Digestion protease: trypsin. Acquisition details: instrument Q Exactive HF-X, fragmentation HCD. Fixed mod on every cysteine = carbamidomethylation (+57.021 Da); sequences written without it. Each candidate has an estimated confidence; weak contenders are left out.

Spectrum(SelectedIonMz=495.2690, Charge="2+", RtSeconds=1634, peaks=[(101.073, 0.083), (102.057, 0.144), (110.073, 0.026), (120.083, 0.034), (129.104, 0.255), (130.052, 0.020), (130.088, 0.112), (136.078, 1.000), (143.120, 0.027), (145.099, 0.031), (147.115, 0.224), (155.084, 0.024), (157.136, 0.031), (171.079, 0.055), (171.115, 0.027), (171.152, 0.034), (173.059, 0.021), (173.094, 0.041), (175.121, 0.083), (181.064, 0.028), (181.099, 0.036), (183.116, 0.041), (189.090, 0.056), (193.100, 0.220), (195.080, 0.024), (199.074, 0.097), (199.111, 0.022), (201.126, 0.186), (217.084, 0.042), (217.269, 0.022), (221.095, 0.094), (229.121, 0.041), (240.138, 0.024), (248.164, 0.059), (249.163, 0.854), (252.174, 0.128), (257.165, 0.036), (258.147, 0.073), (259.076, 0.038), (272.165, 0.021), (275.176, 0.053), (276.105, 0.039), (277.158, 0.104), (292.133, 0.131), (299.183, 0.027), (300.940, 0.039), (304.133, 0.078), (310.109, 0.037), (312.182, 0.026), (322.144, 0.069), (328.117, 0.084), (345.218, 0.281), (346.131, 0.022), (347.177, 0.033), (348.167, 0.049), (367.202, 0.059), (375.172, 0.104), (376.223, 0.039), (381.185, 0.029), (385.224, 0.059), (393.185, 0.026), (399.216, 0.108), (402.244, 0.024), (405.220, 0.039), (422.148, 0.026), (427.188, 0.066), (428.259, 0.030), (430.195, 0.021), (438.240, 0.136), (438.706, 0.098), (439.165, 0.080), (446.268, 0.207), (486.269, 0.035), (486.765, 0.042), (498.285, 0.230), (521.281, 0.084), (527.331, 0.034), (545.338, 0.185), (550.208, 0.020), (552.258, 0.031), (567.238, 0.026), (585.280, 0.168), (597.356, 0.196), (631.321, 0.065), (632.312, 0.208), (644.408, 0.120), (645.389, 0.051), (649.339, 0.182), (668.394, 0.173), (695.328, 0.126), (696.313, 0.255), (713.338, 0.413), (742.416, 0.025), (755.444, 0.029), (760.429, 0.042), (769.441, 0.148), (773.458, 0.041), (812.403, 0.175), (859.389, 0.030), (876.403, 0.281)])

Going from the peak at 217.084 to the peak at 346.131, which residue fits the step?
The residue mass of glutamate (E) is 129.043, which matches the gap of 129.047.

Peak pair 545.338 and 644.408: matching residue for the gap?
That is a gap of 99.070, so it matches valine (V) (residue mass 99.068).

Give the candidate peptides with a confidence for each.
ESEVVTPTK [99%]

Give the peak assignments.
a_1 (102.057), y_1-H2O (129.104), y_1-NH3 (130.088), y_1 (147.115), a_2 (189.090), b_2-H2O (199.074), b_2 (217.084), y_2 (248.164), b_3-H2O (328.117), y_3 (345.218), b_3 (346.131), b_4-H2O (427.188), y_4-H2O (428.259), y_4 (446.268), y_5-H2O (527.331), y_5 (545.338), y_6 (644.408), y_7-H2O (755.444), y_7 (773.458)
Looks chimeric with: LYQM[Oxidation]YQK, charge 2, m/z 495.25; its peaks: y_2 (275.176), b_2 (277.158), b_3 (405.220), y_3 (438.240), b_4 (552.258), y_4 (585.280), y_5 (713.338), y_6 (876.403)